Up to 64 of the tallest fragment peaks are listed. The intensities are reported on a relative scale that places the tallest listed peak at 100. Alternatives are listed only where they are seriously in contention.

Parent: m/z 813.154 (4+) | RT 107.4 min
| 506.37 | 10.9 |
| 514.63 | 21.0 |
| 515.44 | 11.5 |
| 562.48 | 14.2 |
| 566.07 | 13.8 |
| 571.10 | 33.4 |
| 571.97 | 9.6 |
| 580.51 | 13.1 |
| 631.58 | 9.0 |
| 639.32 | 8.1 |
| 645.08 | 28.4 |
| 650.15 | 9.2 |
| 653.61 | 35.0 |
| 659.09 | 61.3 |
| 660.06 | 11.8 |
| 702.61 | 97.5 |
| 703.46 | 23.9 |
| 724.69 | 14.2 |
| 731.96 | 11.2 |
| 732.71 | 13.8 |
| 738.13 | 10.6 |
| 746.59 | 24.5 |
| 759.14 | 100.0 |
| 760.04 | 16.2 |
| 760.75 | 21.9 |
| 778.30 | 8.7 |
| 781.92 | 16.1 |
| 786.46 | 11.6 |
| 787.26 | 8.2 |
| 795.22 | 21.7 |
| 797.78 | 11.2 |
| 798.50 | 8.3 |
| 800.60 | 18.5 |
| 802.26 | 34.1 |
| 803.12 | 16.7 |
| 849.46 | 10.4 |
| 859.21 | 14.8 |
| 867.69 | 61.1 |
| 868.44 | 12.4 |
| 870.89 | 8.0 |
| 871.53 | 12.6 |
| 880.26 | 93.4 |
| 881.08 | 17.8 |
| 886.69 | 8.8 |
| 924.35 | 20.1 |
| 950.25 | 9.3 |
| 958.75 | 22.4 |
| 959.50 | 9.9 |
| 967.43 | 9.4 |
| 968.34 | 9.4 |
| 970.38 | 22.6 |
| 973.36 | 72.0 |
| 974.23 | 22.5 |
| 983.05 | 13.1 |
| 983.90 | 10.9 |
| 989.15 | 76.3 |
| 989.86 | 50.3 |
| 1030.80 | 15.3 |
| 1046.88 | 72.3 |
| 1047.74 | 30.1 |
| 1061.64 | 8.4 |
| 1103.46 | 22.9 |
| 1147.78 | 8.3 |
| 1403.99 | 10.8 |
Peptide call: NNGGGHLNH(+57.02)SLFWELLSPNSEEKGTVVEK (0.15); or (+57.02)-NNGGGHLNHSLFWELLSPNSEEKGTVVEK (0.15); or NNGGGH(+57.02)LNHSLFWELLSPNSEEKGTVVEK (0.10)
Same sequence; the site is what is uncertain.
Identified fragments (top candidate):
759.14,y14(2+)
702.61,y13(2+)
880.26,y16(2+)
989.15,y26(3+)
1046.88,y18(2+)
973.36,y17(2+)
659.09,y12(2+)
867.69,b15(2+) or y22(3+)
653.61,b12(2+)
746.59,b13(2+)
1103.46,y19(2+)
924.35,b16(2+)
967.43,b17(2+)
870.89,y16-H2O(2+)

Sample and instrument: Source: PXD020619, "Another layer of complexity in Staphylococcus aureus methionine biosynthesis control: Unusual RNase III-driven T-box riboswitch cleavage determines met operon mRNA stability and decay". The sample originates from Staphylococcus aureus subsp. aureus str. Newman. Enzyme: trypsin. Tandem mass spectra were obtained by CID. Low-resolution MS/MS; allow 0.5 m/z on fragment masses.